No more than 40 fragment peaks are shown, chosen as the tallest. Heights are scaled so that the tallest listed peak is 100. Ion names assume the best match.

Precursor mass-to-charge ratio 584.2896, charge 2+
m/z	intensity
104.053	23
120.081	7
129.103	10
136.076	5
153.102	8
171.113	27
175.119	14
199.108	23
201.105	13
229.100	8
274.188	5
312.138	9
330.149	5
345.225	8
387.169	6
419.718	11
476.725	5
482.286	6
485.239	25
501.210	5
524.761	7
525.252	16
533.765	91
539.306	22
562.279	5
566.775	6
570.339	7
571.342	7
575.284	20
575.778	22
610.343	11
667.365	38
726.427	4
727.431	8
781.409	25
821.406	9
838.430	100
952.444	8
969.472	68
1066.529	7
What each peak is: 175.12: y1 | 274.19: y2 | 345.23: y3 | 482.29: y4 | 539.31: y5 | 610.34: y6 | 667.37: y7 | 781.41: y8 | 838.43: y9 | 419.72: y9(2+) | 969.47: y10 | 485.24: y10(2+) | 1066.53: y11 | 533.77: y11(2+) | 199.11: b2 | 330.15: b3 | 387.17: b4 | 501.21: b5 | 821.41: y9-NH3 | 952.44: y10-NH3 | 476.73: y10-NH3(2+) | 525.25: y11-NH3(2+) | 312.14: b3-H2O | 171.11: a2 | 575.28: prec-H2O(2+) | 575.78: prec-NH3(2+) | 201.11: int(PM-CO) | 229.10: int(PM) | 104.05: imm(M)
Sequences that fit:
#1 TPMGNGAGHAVR	near certain
Error: +2.7 ppm | Share of listed intensity explained: 89% | Organism: Methanococcus maripaludis | Observed mass: 1166.565 Da | Termini: one end was not made by the enzyme | Order taken from the database: none

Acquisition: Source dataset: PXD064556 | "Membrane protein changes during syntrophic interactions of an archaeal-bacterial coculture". Species listed for the study: Nitratidesulfovibrio vulgaris str. Hildenborough and Methanococcus maripaludis S2. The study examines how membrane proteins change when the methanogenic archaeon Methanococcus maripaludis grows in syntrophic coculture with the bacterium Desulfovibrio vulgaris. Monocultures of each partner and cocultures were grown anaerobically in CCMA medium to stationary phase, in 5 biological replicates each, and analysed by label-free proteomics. Experimental condition: treatment: monoculture; material: whole cells; medium: CCMA medium, anaerobic, 37 °C; time: stationary phase. The digestion used trypsin. Instrument used: Orbitrap Exploris 480. Fragmentation used: HCD.